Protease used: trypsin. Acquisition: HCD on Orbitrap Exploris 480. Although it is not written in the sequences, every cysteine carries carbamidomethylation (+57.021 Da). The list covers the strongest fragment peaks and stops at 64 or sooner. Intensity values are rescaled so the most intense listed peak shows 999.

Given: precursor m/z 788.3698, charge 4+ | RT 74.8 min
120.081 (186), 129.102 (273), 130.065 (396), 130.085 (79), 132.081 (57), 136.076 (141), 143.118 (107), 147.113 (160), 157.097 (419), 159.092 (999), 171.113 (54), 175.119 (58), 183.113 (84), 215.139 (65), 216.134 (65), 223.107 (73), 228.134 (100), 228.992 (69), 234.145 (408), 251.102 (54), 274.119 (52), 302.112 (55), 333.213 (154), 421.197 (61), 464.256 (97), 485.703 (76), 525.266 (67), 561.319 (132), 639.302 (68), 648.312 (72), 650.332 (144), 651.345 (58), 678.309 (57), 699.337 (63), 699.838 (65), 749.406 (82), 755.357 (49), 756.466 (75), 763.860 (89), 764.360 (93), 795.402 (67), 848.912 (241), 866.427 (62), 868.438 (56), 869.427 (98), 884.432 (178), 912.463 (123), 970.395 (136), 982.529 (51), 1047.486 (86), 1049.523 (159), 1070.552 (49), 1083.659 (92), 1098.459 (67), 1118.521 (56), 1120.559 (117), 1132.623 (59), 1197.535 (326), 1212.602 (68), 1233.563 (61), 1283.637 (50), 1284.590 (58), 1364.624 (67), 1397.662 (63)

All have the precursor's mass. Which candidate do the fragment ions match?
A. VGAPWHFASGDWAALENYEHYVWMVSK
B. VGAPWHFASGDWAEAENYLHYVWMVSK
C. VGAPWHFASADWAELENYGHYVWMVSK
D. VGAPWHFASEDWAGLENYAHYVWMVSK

D, sequence VGAPWHFASEDWAGLENYAHYVWMVSK. Matches (b and y ions) = 13 for A, 13 for B, 13 for C and 21 for D.

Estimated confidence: secure, 99%
Labelled peaks: 120.081 imm F; 129.102 a2; 130.085 y1-NH3; 136.076 imm Y; 143.118 GL-CO internal; 147.113 y1; 157.097 b2; 159.092 imm W; 171.113 GL internal; 216.134 y2-H2O; 228.134 b3; 234.145 y2; 274.119 DW-CO internal; 302.112 DW internal; 333.213 y3; 421.197 PWH internal; 464.256 y4; 525.266 y8(2+); 639.302 PWHFA internal; 650.332 y5; 699.337 y11(2+); 699.838 y11(2+) isotope; 749.406 y6; 763.860 y12(2+); 764.360 y12(2+) isotope; 795.402 b7; 848.912 y14(2+); 866.427 b8; 884.432 y15(2+); 912.463 y7; 1049.523 y8; 1120.559 y9; 1197.535 b11; 1283.637 y10; 1397.662 y11